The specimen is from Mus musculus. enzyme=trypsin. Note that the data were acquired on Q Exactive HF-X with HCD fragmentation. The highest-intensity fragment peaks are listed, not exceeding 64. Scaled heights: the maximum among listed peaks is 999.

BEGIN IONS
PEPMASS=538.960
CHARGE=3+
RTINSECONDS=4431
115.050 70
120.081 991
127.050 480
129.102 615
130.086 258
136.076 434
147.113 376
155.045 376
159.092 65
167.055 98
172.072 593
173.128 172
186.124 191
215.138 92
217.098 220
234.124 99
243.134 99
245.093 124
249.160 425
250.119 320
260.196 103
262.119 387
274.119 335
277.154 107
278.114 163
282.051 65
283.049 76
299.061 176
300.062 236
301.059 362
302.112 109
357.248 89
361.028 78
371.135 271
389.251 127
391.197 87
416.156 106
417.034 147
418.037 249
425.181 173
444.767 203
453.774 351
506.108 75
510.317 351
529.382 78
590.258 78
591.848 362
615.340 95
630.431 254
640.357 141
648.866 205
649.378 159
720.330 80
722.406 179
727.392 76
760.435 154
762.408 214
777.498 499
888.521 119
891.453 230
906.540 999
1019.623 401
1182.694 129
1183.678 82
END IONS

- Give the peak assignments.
  147.113: y1, 260.196: y2, 529.382: y4, 630.431: y5, 777.498: y6, 389.251: y6(2+), 906.540: y7, 453.774: y7(2+), 1019.623: y8, 510.317: y8(2+), 1182.694: y9, 591.848: y9(2+), 648.866: y10(2+), 722.406: y11(2+), 172.072: b2, 129.102: y1-H2O, 130.086: y1-NH3, 888.521: y7-H2O, 444.767: y7-H2O(2+), 640.357: y10-NH3(2+), 155.045: b2-NH3, 302.112: b3-NH3, 416.156: b4-NH3, 215.138: int(IE-CO), 234.124: int(NF-CO), 243.134: int(IE), 249.160: int(YI-CO), 250.119: int(NY-CO), 262.119: int(NF), 277.154: int(YI), 278.114: int(NY), 391.197: int(NYI), 425.181: int(FNY), 120.081: F immonium, 136.076: Y immonium

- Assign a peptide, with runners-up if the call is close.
  GNFNYIEFTRILK
ID confidence: 99%

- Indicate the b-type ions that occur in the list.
  b2.

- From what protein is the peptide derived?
  Myosin regulatory light chain 12B (Myl12b, Q3THE2), residues 152 to 164; it is shared, with other genes numbering 3.

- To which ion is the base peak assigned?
  At m/z 906.540: y7, corresponding to the last 7 residues (EFTRILK), charge 1+.